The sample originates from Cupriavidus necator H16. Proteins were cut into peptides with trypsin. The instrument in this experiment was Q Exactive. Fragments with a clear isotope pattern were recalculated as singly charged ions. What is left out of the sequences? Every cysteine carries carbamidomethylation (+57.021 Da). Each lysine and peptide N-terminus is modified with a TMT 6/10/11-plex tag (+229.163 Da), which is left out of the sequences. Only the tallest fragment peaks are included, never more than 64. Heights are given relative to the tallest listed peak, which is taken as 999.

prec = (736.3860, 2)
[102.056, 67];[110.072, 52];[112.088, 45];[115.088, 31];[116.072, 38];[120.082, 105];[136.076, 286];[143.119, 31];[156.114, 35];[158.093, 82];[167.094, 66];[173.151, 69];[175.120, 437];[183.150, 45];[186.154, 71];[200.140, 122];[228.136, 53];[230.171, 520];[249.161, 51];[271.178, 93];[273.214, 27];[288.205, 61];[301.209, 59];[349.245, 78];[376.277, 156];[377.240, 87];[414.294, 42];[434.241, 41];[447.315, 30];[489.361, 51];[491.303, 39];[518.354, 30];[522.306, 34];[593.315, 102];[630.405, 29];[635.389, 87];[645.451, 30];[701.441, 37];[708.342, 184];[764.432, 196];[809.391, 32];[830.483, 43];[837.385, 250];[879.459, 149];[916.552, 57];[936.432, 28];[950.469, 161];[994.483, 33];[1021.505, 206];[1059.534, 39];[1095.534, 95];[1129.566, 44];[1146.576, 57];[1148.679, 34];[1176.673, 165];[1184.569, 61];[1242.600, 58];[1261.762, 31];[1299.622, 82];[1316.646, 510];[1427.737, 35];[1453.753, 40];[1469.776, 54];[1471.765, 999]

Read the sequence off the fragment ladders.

The precursor m/z of 736.3860 at charge 2+ translates to a neutral mass of 1470.757 Da.

The y ladder begins at 19.018 (water plus a proton) and is read from the C-terminus:
y1 175.120: +156.102 = R
y2 288.205: +113.085 = L/I
y4 522.306: +234.101 = possibly A + Y, or F + S, or H + P (order not shown)
y5 635.389: +113.083 = L/I
y6 764.432: +129.043 = E
y7 879.459: +115.027 = D
y8 994.483: +115.024 = D
y9 1095.534: +101.051 = T
Subtract the last y ion from the whole peptide (MH+): 376.23 = F with the terminal +229.16

b series, read from the N-terminus, beginning at a proton (1.007):
b1 377.240: +376.233 = F with the terminal +229.16
b3 593.315: +216.075 = possibly D + T, or E + S (order not shown)
b4 708.342: +115.027 = D
b5 837.385: +129.043 = E
b6 950.469: +113.084 = L/I
b7 1021.505: +71.036 = A
b8 1184.569: +163.064 = Y
(MH+ - H2O) less the final b ion: 269.19 = possibly L/I + R (order not shown)

The peptide assignment is FTDDELAYLR, for which the calculated mass is 1470.756 Da. The ladders do not distinguish L from I.

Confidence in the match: 99%
Matched peaks:
- immonium E, 102.056
- immonium R-17, 112.088
- immonium F, 120.082
- immonium Y, 136.076
- y1-17, 158.093
- y1, 175.120
- intact tag, 230.171
- y2-17, 271.178
- y2, 288.205
- a1, 349.245
- b1, 377.240
- y3-17, 434.241
- y4, 522.306
- b3, 593.315
- y5, 635.389
- b4, 708.342
- y6, 764.432
- a5, 809.391
- b5, 837.385
- y7, 879.459
- b6, 950.469
- y8, 994.483
- b7, 1021.505
- y9, 1095.534
- b8, 1184.569
- p, 1471.765